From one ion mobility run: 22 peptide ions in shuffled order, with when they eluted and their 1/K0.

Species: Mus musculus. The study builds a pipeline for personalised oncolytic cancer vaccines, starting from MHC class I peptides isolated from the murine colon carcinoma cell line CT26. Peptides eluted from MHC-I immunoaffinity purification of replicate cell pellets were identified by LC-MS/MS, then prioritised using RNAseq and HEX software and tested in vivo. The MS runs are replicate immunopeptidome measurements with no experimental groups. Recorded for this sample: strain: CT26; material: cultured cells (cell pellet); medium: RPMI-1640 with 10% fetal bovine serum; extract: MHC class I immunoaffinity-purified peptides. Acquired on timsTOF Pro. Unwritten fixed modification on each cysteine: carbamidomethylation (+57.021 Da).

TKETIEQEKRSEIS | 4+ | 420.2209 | 9.1 min | 0.758
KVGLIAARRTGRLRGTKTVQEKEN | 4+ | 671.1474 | 9.2 min | 0.923
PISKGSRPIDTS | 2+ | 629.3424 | 11.4 min | 0.983
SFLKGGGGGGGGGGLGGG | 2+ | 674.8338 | 14.1 min | 0.966
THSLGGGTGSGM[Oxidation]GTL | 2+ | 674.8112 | 11.8 min | 0.998
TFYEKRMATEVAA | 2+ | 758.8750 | 14.2 min | 1.073
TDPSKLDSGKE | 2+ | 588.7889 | 8.4 min | 0.912
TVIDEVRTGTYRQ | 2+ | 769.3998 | 15.2 min | 1.087
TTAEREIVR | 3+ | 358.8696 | 6.8 min | 0.722
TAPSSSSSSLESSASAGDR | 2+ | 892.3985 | 11.1 min | 1.123
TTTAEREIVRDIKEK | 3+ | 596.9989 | 11.4 min | 0.903
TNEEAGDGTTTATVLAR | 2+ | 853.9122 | 14.6 min | 1.098
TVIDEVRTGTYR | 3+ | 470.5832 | 15.3 min | 0.815
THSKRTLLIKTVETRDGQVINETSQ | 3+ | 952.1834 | 16.5 min | 1.078
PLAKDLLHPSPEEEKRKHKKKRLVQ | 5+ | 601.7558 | 9.5 min | 0.918
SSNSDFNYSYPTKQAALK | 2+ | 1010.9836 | 15.4 min | 1.224
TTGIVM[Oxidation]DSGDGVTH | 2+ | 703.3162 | 13.1 min | 0.998
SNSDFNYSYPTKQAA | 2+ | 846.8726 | 15.5 min | 1.082
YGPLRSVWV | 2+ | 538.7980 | 22.2 min | 0.869
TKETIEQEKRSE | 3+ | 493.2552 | 10.0 min | 0.775
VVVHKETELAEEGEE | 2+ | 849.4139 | 12.0 min | 1.118
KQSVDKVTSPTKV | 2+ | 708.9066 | 9.3 min | 1.009